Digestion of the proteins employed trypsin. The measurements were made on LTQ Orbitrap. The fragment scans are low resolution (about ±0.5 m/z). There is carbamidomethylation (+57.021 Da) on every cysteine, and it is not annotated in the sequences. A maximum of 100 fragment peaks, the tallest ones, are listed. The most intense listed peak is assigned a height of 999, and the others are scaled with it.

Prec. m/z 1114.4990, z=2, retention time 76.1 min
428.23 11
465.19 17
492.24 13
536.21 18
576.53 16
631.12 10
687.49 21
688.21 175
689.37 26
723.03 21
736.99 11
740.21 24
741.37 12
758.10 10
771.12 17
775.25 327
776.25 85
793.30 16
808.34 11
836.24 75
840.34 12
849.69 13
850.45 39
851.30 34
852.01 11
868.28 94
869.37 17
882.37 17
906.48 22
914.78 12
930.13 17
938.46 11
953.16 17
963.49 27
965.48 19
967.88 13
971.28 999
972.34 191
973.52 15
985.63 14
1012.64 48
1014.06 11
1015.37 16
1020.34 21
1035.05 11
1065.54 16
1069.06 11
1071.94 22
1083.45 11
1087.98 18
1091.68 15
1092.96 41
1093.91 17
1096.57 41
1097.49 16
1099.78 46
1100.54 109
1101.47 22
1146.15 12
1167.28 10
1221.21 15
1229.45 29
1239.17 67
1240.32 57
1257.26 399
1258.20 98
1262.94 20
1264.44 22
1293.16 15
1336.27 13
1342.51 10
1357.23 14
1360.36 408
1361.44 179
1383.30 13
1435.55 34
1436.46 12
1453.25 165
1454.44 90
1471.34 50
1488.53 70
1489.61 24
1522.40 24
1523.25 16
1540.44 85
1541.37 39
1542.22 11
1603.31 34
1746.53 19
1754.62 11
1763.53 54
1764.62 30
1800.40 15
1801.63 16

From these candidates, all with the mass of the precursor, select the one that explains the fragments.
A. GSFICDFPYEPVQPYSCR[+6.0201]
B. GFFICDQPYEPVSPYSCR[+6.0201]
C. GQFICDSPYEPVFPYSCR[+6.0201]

Answer: B
Matched fragment ions of the b and y series: 6 for A, 20 for B and 5 for C.

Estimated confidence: 99%
Ion assignments: y8 (971.28), y11 (1360.36), b10 (1257.26), y6 (775.25), y8 isotope (972.34), y11 isotope (1361.44), y5 (688.21), b12 (1453.25), y9 (1100.54), b10 isotope (1258.20), b7 (868.28), b12 isotope (1454.44), b13 (1540.44), y6 isotope (776.25), y12 (1488.53), b10-H2O (1239.17), y14 (1763.53), y12-NH3 (1471.34), b13 isotope (1541.37), b12-H2O (1435.55), y14 isotope (1764.62), a10 (1229.45), y5 isotope (689.37), b13-H2O (1522.40), y12 isotope (1489.61), b6 (740.21), y9 isotope (1101.47), b7 isotope (869.37), b13-H2O isotope (1523.25), b6 isotope (741.37)